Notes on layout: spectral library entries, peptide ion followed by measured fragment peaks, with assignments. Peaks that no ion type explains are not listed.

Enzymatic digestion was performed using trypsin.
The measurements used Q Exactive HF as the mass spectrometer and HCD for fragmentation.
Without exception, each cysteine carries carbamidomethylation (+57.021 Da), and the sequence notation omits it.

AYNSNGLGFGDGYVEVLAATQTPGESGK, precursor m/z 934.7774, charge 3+
* mass=102.055, I=39, annotation=immonium E
* mass=120.080, I=36, annotation=immonium F
* mass=129.102, I=53, annotation=y1-H2O
* mass=136.075, I=286, annotation=immonium Y
* mass=147.112, I=39, annotation=y1
* mass=185.128, I=44, annotation=LA internal
* mass=201.122, I=58, annotation=VE-CO internal
* mass=204.133, I=81, annotation=y2
* mass=207.112, I=104, annotation=a2
* mass=213.159, I=36, annotation=VL internal
* mass=229.117, I=142, annotation=VE internal
* mass=230.111, I=46, annotation=y5-H2O(2+)
* mass=235.106, I=55, annotation=b2
* mass=284.123, I=68, annotation=PGE internal
* mass=291.165, I=217, annotation=y3
* mass=349.149, I=57, annotation=b3
* mass=371.154, I=48, annotation=PGES internal
* mass=402.197, I=36, annotation=y8(2+)
* mass=436.180, I=37, annotation=b4
* mass=477.228, I=60, annotation=y5
* mass=556.269, I=98, annotation=y6-H2O
* mass=574.280, I=999, annotation=y6
* mass=590.217, I=61, annotation=b6-NH3
* mass=607.243, I=46, annotation=b6
* mass=657.320, I=42, annotation=y7-H2O
* mass=675.327, I=402, annotation=y7
* mass=702.316, I=37, annotation=b7-H2O
* mass=703.301, I=103, annotation=b7-NH3
* mass=720.326, I=92, annotation=b7
* mass=785.375, I=36, annotation=y8-H2O
* mass=786.358, I=119, annotation=y8-NH3
* mass=803.384, I=144, annotation=y8
* mass=886.422, I=50, annotation=y9-H2O
* mass=904.433, I=373, annotation=y9
* mass=906.411, I=37, annotation=b9-H2O
* mass=907.391, I=54, annotation=b9-NH3
* mass=924.411, I=72, annotation=b9
* mass=957.459, I=111, annotation=y10-H2O
* mass=975.469, I=393, annotation=y10
* mass=1028.496, I=119, annotation=y11-H2O
* mass=1046.505, I=391, annotation=y11
* mass=1136.464, I=35, annotation=b12-NH3
* mass=1141.578, I=67, annotation=y12-H2O
* mass=1153.484, I=57, annotation=b12
* mass=1159.591, I=181, annotation=y12
* mass=1258.657, I=38, annotation=y13
* mass=1298.536, I=42, annotation=b13-H2O
* mass=1299.526, I=78, annotation=b13-NH3
* mass=1316.546, I=90, annotation=b13
* mass=1387.708, I=37, annotation=y14
* mass=1527.635, I=37, annotation=b15-NH3
* mass=1544.658, I=83, annotation=b15
Confidence: near certain

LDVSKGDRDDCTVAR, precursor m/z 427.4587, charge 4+
* mass=158.092, I=56, annotation=y1-NH3
* mass=175.119, I=321, annotation=y1
* mass=201.123, I=139, annotation=a2
* mass=229.118, I=139, annotation=b2
* mass=229.130, I=74, annotation=y2-NH3
* mass=246.156, I=311, annotation=y2
* mass=345.225, I=233, annotation=y3
* mass=431.539, I=97, annotation=y11(3+)
* mass=446.271, I=72, annotation=y4
* mass=460.549, I=171, annotation=y12(3+)
* mass=496.732, I=143, annotation=y8(2+)
* mass=531.914, I=147, annotation=y14(3+)
* mass=532.248, I=177, annotation=y14(3+) 13C
* mass=551.263, I=69, annotation=b10(2+)
* mass=554.246, I=59, annotation=y9(2+)
* mass=582.756, I=589, annotation=y10(2+)
* mass=606.300, I=124, annotation=y5
* mass=646.805, I=255, annotation=y11(2+)
* mass=672.795, I=57, annotation=b12-H2O(2+)
* mass=681.318, I=75, annotation=y12-H2O(2+)
* mass=690.320, I=999, annotation=y12(2+)
Confidence: near certain

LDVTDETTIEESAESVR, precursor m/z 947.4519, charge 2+
* mass=175.118, I=175, annotation=y1
* mass=201.122, I=134, annotation=a2
* mass=217.081, I=90, annotation=TD internal
* mass=229.117, I=315, annotation=b2
* mass=298.138, I=88, annotation=DVT-H2O internal
* mass=316.149, I=111, annotation=DVT internal
* mass=328.184, I=99, annotation=b3
* mass=346.122, I=141, annotation=TDE internal
* mass=361.218, I=131, annotation=y3
* mass=411.222, I=107, annotation=b4-H2O
* mass=490.258, I=71, annotation=y4
* mass=526.246, I=101, annotation=b5-H2O
* mass=561.295, I=102, annotation=y5
* mass=648.325, I=367, annotation=y6
* mass=777.368, I=260, annotation=y7
* mass=906.411, I=999, annotation=y8
* mass=1019.497, I=602, annotation=y9
* mass=1120.544, I=761, annotation=y10
* mass=1221.588, I=716, annotation=y11
* mass=1350.621, I=262, annotation=y12
* mass=1465.646, I=365, annotation=y13
* mass=1566.691, I=228, annotation=y14
Confidence: near certain

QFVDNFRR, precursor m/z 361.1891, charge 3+
* mass=101.071, I=30, annotation=a1
* mass=112.087, I=59, annotation=immonium R-NH3
* mass=120.081, I=830, annotation=immonium F
* mass=158.092, I=37, annotation=y1-NH3
* mass=175.119, I=381, annotation=y1
* mass=187.108, I=27, annotation=VD-CO internal
* mass=215.103, I=41, annotation=VD internal
* mass=230.077, I=31, annotation=DN internal
* mass=239.648, I=57, annotation=y3(2+)
* mass=248.139, I=46, annotation=a2
* mass=258.124, I=131, annotation=b2-H2O
* mass=259.108, I=28, annotation=b2-NH3
* mass=288.156, I=120, annotation=y4-NH3(2+)
* mass=296.669, I=967, annotation=y4(2+)
* mass=314.193, I=43, annotation=y2-NH3
* mass=345.669, I=56, annotation=y5-NH3(2+)
* mass=354.183, I=732, annotation=y5(2+)
* mass=357.192, I=90, annotation=b3-H2O
* mass=395.207, I=34, annotation=y6-NH3(2+)
* mass=403.717, I=999, annotation=y6(2+)
* mass=418.219, I=27, annotation=NFR internal
* mass=454.225, I=52, annotation=b7(2+)
* mass=461.262, I=88, annotation=y3-NH3
* mass=472.219, I=109, annotation=b4-H2O
* mass=477.251, I=188, annotation=y7(2+)
* mass=575.305, I=100, annotation=y4-NH3
* mass=586.265, I=34, annotation=b5-H2O
* mass=690.333, I=165, annotation=y5-NH3
* mass=707.358, I=29, annotation=y5
* mass=789.401, I=24, annotation=y6-NH3
Confidence: near certain